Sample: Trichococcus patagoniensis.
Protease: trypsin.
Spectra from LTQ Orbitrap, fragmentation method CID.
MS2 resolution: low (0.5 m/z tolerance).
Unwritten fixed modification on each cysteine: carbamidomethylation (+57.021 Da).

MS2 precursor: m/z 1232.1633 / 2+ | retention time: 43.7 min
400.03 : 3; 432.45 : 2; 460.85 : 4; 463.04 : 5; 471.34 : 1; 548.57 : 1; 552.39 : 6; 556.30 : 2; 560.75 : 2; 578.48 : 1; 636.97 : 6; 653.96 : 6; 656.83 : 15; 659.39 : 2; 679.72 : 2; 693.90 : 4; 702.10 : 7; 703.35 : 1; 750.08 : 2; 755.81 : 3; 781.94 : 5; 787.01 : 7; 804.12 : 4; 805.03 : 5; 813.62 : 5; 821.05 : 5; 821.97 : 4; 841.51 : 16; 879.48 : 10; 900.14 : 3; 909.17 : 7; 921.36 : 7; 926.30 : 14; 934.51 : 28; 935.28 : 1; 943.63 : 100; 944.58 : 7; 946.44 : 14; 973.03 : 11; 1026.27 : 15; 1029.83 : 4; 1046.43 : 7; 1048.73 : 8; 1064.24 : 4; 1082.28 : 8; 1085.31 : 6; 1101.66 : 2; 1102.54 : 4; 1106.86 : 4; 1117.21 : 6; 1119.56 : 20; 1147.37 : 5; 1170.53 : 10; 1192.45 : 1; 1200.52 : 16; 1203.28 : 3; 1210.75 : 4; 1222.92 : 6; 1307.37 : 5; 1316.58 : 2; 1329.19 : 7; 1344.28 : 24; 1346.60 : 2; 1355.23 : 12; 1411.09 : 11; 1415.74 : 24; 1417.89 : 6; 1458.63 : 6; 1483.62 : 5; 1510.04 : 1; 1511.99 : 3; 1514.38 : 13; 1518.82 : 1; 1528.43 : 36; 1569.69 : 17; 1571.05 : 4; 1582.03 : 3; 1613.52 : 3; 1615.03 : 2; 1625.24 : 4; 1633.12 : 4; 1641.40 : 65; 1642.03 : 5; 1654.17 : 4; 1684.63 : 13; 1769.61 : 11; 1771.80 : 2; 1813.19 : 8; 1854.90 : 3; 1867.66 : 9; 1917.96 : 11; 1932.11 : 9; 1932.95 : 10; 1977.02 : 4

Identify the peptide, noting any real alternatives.
AVEYDPNRTANIALIQYVDGIK
Confidence: 0.99
Next best: none close

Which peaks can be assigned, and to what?
943.63: y17++, 1641.40: b15, 1528.43: b14, 934.51: y17-H2O++, 1344.28: b12, 1119.56: y10, 656.83: b6-H2O, 1769.61: b16, 1867.66: y17-H2O, 1082.28: y19++, 1117.21: b10, 1222.92: parent-H2O++, 463.04: b4, 804.12: y7-H2O, 1203.28: a11, 1613.52: a15

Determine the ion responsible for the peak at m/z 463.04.
It is b4 at m/z 463.04: the first 4 residues (AVEY), charge 1+.

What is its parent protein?
Large ribosomal subunit protein uL2 (rplB, A0A2T5IPC1), residues 80 to 101.